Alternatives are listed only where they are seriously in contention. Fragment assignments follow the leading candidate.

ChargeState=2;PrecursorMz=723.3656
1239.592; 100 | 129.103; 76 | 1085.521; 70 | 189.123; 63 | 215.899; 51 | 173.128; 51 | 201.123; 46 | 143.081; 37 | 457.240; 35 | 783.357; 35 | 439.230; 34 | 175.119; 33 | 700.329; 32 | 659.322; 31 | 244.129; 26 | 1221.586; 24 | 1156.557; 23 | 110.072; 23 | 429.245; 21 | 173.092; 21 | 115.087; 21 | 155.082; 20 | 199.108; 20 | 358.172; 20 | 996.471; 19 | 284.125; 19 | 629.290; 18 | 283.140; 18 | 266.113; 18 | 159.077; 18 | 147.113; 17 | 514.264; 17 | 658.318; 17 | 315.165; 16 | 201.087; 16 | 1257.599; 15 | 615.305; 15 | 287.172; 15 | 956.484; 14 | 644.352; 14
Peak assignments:
m/z 189.123: y(2) +VA
m/z 143.081: b(2) +AA
m/z 244.129: b(3) +T
m/z 358.172: b(5) +GG
m/z 457.240: b(6) +V
m/z 514.264: b(7) +G
m/z 956.484: b(11)
m/z 1085.521: b(12) +E
m/z 1156.557: b(13) +A
m/z 1257.599: b(14) +T
m/z 283.140: b(4)-18
m/z 439.230: b(6)-18
m/z 1239.592: b(14)-18
m/z 115.087: a(2)
m/z 429.245: a(6)
m/z 155.082: internal AT-18
m/z 159.077: internal TG
m/z 173.092: internal AT
m/z 173.128: internal TV-28
m/z 201.087: internal AE
m/z 201.123: internal TV
m/z 315.165: internal GEK
Best candidate: AATGGVGEKNAEATVA (0.99)
Elemental formula: C59H100N18O24
Mass error: +0.6 ppm
Share of listed intensity explained: 60%
Bonds covered: 9 of 15
Protein's organism: Brachypodium distachyon
Observed mass: 1444.717 Da
Residues the ladder does not order: E8-A11, V15-A16

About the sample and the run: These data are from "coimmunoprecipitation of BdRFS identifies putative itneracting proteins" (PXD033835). Organism(s): Brachypodium distachyon. The study looks for proteins that interact with the Brachypodium distachyon Regulator of Stress and Flowering protein (BdRFS) in healthy leaf tissue. An N-terminally His-SUMO-tagged BdRFS, truncated by its first 45 residues to make it soluble, was used as bait for co-immunoprecipitation, and the eluted proteins were identified by LC-MS/MS. Digestion of the proteins employed trypsin. MS used: Q Exactive HF. Fragment m/z values are singly charged equivalents where a charge could be assigned, and as recorded otherwise.